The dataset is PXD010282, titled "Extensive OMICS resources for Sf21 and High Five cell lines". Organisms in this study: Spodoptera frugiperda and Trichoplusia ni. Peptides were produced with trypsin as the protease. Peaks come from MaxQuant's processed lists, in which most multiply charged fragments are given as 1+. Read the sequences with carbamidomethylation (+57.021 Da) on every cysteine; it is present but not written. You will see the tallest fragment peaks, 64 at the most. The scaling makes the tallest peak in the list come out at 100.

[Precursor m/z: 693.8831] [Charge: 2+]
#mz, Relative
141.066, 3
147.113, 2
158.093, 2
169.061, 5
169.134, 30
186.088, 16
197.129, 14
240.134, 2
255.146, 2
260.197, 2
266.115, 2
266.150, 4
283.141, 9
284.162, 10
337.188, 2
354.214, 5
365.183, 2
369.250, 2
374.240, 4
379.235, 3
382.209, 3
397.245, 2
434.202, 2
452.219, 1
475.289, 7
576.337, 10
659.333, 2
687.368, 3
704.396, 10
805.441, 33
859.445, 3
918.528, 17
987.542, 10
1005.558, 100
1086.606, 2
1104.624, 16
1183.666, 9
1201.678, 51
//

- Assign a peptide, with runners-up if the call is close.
  ANPVSLTQTTNLK, 99%

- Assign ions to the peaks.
  1005.558 [y_9], 1201.678 [y_11], 805.441 [y_7], 169.134 [int. PV-CO], 918.528 [y_8], 1104.624 [y_10], 186.088 [b_2], 197.129 [int. PV], 284.162 [int. PVS], 704.396 [y_6], 576.337 [y_5], 987.542 [y_9-H2O], 283.141 [b_3], 1183.666 [y_11-H2O], 475.289 [y_4], 354.214 [a_4], 169.061 [b_2-NH3], 266.150 [int. PVS-H2O], 374.240 [y_3], 382.209 [b_4], 687.368 [y_6-NH3], 260.197 [y_2], 1086.606 [y_10-H2O], 147.113 [y_1], 397.245 [int. PVSL], 365.183 [b_4-NH3], 255.146 [a_3], 266.115 [b_3-NH3], 158.093 [a_2], 452.219 [b_5-NH3]

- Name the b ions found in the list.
  b2, b3 and b4.

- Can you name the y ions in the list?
  y1, y2, y3, y4, y5, y6, y7, y8, y9, y10 and y11.

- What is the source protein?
  Choline transporter-like protein (LOC113492525, A0A7E5VBZ3, Trichoplusia ni), residues 316 to 328.